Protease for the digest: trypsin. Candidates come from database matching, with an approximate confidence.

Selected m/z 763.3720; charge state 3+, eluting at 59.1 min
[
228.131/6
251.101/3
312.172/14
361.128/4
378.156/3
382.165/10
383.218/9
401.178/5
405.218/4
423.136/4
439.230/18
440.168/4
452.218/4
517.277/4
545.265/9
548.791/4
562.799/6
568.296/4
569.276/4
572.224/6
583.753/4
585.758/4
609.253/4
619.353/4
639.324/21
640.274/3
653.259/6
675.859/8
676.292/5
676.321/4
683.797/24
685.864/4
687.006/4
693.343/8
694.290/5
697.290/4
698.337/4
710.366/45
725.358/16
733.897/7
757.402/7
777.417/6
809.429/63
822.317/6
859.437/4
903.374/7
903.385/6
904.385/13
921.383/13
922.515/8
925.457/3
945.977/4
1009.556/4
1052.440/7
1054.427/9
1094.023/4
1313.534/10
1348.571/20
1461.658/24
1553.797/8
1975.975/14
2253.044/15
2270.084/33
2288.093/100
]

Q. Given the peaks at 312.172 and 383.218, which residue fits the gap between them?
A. Spacing 71.046 -> alanine (A), residue mass 71.037.

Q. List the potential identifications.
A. NPTSGDYSVMLNSIVAAQGAHR 0.98

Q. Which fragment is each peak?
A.
228.13  internal LN
251.10  internal YS
312.17  y2
382.17  b4-H2O
383.22  y3
405.22  y8^2
440.17  b5-NH3
568.30  y5
572.22  b6
639.32  y6
675.86  y13-NH3^2
693.34  y7-NH3
710.37  y7
725.36  y21^3
733.90  y14^2
777.42  y15^2
809.43  y8
822.32  b8
903.39  b9-H2O
904.39  b9-NH3
921.38  b9
922.52  y9
1009.56  y10
1052.44  b10
1348.57  b13-H2O
1461.66  b14-H2O
1553.80  y15
1975.98  y19
2288.09  precursor